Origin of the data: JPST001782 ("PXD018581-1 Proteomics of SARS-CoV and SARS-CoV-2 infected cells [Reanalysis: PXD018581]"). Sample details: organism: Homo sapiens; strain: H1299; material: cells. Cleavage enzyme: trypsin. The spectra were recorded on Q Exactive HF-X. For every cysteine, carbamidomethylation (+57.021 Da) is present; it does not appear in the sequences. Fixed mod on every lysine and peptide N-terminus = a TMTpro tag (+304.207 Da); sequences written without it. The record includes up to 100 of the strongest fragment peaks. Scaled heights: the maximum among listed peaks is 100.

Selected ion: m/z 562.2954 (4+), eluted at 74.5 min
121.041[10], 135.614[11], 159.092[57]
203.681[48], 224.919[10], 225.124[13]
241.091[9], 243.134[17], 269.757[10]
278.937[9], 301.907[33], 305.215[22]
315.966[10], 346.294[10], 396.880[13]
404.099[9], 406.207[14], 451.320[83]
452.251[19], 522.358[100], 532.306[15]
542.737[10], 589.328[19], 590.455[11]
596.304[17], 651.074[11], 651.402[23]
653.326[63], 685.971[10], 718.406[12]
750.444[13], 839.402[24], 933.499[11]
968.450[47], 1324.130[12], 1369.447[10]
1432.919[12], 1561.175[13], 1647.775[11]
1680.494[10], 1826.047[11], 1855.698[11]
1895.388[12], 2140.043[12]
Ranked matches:
1) M[Oxidation]SGGWELELNGTEAK [99%]
Mods: oxidation on M1
Elemental formula: C85[13C]14H158N20[15N]4O32S
Theoretical neutral mass: 2245.1546 Da
Precursor mass error: -0.9 ppm
Matched intensity: 57%
Peak assignments:
451.320 → y1 +K
522.358 → y2 +A
651.402 → y3 +E
452.251 → b1 +M[Oxidation]
596.304 → b3 +SG
653.326 → b4 +G
839.402 → b5 +W
968.450 → b6 +E
532.306 → b3-CH4SO
589.328 → b4-CH4SO
225.124 → internal EL-H2O
243.134 → internal EL
159.092 → W immonium
305.215 → whole tag